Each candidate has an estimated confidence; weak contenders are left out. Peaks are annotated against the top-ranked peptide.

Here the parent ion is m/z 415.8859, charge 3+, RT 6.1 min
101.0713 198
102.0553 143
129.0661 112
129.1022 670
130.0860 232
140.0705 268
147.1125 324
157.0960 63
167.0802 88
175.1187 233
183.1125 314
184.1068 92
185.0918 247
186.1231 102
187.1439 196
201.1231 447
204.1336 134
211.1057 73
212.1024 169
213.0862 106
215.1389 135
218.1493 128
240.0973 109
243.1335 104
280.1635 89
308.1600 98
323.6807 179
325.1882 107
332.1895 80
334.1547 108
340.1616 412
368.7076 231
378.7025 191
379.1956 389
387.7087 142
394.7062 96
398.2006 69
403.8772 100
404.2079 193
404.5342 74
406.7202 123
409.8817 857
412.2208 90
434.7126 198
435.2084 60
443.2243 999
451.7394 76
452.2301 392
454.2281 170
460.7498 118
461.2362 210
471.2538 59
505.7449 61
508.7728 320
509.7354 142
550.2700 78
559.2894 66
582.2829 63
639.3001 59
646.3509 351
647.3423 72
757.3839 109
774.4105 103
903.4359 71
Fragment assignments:
101.07,a1
102.06,imm E
129.10,y1-H2O
130.09,y1-NH3
147.11,y1
186.12,internal GK
187.14,internal TI-CO
201.12,y2-NH3
212.10,b2-H2O
213.09,b2-NH3
215.14,internal TI
218.15,y2
243.13,internal IE
323.68,y6++
325.19,b3-H2O
332.19,y3
378.70,y7-H2O++
379.20,y7-NH3++
387.71,y7++
409.88,precursor-H2O+++
443.22,y4-H2O
452.23,y8++
454.23,b4-H2O
461.24,y4
505.74,b9-H2O++
508.77,y9++
550.27,b10++
559.29,y10++
582.28,b5-H2O
639.30,b6-H2O
646.35,y6
757.38,y7-NH3
774.41,y7
903.44,y8
Peptide call: QTIEQGKENAK
ID confidence: secure, 99%
Precursor error: -0.2 ppm
Cleavages seen: 9 of 10
Protein match: Uncharacterized protein (Mp_4g05880, A0AAF6B6T0)
Position in protein: 192-202
Protein's organism: Marchantia polymorpha

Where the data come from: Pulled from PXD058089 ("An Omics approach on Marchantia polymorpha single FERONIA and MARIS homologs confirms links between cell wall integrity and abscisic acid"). Derived from Marchantia polymorpha. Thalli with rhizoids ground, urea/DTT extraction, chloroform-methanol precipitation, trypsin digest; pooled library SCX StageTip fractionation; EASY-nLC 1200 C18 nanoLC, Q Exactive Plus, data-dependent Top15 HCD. Conditions of this sample: run type: fraction series; material: thallus with rhizoids; pooled conditions: Tak-1, Tak-2, Mpfer-1, Mpmri-1; extract: strong cation exchange fractionation; fraction: SCX fraction 5. Enzyme used for proteolysis: trypsin. Recorded with HCD fragmentation (instrument: Q Exactive Plus).